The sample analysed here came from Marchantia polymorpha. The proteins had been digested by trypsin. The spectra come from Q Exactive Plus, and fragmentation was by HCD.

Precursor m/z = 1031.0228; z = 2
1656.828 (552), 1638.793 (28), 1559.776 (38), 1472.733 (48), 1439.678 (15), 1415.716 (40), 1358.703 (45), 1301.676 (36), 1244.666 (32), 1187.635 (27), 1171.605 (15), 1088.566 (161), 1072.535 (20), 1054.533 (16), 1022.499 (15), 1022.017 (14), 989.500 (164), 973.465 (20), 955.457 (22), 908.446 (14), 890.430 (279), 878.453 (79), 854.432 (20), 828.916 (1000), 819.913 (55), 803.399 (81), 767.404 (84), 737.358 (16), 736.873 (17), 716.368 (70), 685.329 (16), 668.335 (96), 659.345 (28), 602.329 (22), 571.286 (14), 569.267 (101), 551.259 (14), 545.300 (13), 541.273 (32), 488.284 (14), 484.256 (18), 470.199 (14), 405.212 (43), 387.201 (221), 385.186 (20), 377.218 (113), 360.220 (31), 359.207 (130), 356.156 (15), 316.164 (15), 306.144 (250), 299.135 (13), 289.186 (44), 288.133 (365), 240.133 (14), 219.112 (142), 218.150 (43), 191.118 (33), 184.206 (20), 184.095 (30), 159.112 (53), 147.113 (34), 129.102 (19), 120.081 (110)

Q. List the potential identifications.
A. FASVPSGGGGGVVVSSGGGGGAAAAK
How sure: 99%

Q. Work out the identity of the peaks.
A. 120.081 = imm F; 129.102 = y1-H2O; 147.113 = y1; 191.118 = a2; 218.150 = y2; 219.112 = b2; 288.133 = b3-H2O; 289.186 = y3; 299.135 = int. PSGG; 306.144 = b3; 356.156 = int. PSGGG; 360.220 = y4; 377.218 = a4; 387.201 = b4-H2O; 405.212 = b4; 484.256 = b5-H2O; 488.284 = y6; 545.300 = y7; 571.286 = b6-H2O; 602.329 = y8; 659.345 = y9; 685.329 = b8-H2O; 716.368 = y10; 736.873 = y20²⁺; 803.399 = y11; 819.913 = y22-H2O²⁺; 828.916 = y22²⁺; 878.453 = y23²⁺; 890.430 = y12; 955.457 = b12-H2O; 973.465 = b12; 989.500 = y13; 1022.017 = prec-H2O²⁺; 1022.499 = prec-NH3²⁺; 1054.533 = b13-H2O; 1072.535 = b13; 1088.566 = y14; 1171.605 = b14; 1187.635 = y15; 1244.666 = y16; 1301.676 = y17; 1358.703 = y18; 1415.716 = y19; 1472.733 = y20; 1559.776 = y21; 1656.828 = y22

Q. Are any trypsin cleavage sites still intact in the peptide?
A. No missed cleavages.

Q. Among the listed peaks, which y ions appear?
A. y1, y2, y3, y4, y6, y7, y8, y9, y10, y11, y12, y13, y14, y15, y16, y17, y18, y19, y20, y21, y22 and y23.

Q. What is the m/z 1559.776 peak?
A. The ion observed at m/z 1559.776 is y21. It represents the last 21 residues (SGGGGGVVVSSGGGGGAAAAK), charge 1+.